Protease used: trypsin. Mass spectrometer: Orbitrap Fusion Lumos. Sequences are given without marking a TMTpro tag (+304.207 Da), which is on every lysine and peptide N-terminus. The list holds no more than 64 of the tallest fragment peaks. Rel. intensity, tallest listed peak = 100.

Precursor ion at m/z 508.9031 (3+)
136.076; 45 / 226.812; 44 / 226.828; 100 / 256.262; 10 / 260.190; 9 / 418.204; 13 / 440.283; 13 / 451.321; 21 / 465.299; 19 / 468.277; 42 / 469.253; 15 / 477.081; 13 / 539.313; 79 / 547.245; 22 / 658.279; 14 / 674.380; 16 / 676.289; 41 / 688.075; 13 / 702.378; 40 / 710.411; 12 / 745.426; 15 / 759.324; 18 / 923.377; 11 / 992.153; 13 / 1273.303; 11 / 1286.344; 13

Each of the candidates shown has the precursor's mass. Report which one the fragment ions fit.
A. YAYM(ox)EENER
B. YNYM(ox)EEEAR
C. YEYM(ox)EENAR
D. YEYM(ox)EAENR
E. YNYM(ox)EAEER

A, sequence YAYM(ox)EENER. Matched b and y ions: 6 for A, 1 for B, 1 for C, 2 for D and 1 for E.

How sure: confident, 99%
Peak annotations: imm. Y = 136.08; y3 = 418.20; a1 = 440.28; b1 = 468.28; b2 = 539.31; y4 = 547.25; y5-H2O = 658.28; a3 = 674.38; y5 = 676.29; b3 = 702.38; y6-CH4SO = 759.32